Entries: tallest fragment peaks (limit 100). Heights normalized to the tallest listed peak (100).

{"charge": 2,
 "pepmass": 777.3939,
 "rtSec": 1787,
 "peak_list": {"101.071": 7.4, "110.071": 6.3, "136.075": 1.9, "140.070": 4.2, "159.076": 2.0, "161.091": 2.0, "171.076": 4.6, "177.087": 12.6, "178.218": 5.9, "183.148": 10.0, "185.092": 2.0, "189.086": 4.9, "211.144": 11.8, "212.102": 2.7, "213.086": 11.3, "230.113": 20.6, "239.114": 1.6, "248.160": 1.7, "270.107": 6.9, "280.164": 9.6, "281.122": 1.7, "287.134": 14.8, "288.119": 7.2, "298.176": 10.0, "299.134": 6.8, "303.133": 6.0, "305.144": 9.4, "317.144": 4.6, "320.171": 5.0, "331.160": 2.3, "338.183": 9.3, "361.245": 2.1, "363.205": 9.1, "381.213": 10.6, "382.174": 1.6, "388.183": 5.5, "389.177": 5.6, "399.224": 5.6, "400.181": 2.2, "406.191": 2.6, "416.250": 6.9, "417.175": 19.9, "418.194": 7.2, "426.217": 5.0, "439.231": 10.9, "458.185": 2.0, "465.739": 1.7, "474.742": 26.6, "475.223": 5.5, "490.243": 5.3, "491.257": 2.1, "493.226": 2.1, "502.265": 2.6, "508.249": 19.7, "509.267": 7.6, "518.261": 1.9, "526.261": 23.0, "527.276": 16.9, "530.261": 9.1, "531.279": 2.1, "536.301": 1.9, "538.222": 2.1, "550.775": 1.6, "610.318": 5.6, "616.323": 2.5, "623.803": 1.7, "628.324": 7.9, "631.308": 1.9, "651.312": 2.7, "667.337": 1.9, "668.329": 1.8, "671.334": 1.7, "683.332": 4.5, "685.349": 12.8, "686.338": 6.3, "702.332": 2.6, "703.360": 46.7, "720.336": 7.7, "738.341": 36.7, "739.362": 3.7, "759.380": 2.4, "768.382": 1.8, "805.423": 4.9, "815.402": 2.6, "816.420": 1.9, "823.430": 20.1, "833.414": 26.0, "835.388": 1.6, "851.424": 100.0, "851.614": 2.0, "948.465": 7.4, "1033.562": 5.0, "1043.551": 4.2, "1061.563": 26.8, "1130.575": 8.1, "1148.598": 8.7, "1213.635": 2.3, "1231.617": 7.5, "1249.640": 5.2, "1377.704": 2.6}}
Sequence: ISHTSPDIPLSTQTG (99%)
Mods: none | Chemical formula: C66H108N18O25 | Calculated mass: 1552.7733 Da | Error: -0.0 ppm | Intensity explained: 79% | Backbone bonds with an ion: 10 of 14 | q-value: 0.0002 | Precursor neutral mass: 1552.773 Da | Specificity: one end was not made by the enzyme | Residues the ladder does not order: I1-H3, P6-D7, T14-G15
Assignments: 851.424 -> b8 | 703.360 -> y7 | 738.341 -> b7 | 1061.563 -> b10 | 474.742 -> b9(2+) | 833.414 -> b8-H2O | 526.261 -> b5 | 230.113 -> internal TQ | 823.430 -> a8 | 508.249 -> b5-H2O | 527.276 -> internal PLSTQ | 287.134 -> y3-H2O | 685.349 -> y7-H2O | 177.087 -> y2 | 211.144 -> internal IP | 213.086 -> internal PD | 439.231 -> b4 | 298.176 -> internal PLS | 183.148 -> internal IP-CO | 280.164 -> internal PLS-H2O | 305.144 -> y3 | 338.183 -> b3 | 1148.598 -> b11 | 1130.575 -> b11-H2O | 628.324 -> internal PLSTQT | 720.336 -> b7-H2O | 1231.617 -> b12-H2O | 948.465 -> b9 | 101.071 -> Imm-Q | 418.194 -> internal STQT | 288.119 -> y3-NH3 | 299.134 -> internal STQ-H2O | 686.338 -> y7-NH3 | 110.071 -> Imm-H | 399.224 -> internal PLST | 388.183 -> y4-H2O | 1249.640 -> b12 | 320.171 -> b3-H2O | 426.217 -> b8(2+) | 1033.562 -> a10 | 189.086 -> internal TS | 317.144 -> internal STQ | 171.076 -> internal TS-H2O | 1043.551 -> b10-H2O | 212.102 -> internal TQ-H2O | 1377.704 -> b13 | 406.191 -> y4 | 616.323 -> b12-H2O(2+) | 331.160 -> internal TQT | 493.226 -> y5 | 531.279 -> b10(2+) | 159.076 -> y2-H2O | 161.091 -> internal TS-CO | 185.092 -> internal SP | 536.301 -> internal PDIPL | 768.382 -> precursor-H2O(2+) | 668.329 -> y13-H2O(2+) | 465.739 -> b9-H2O(2+) | 239.114 -> internal HT

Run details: Conditions of this sample: run type: standard; material: synthetic tryptic peptide pool. MS2 spectra: HCD, acquired on Orbitrap Fusion ETD. No biological sample was used; the peptides were synthesised.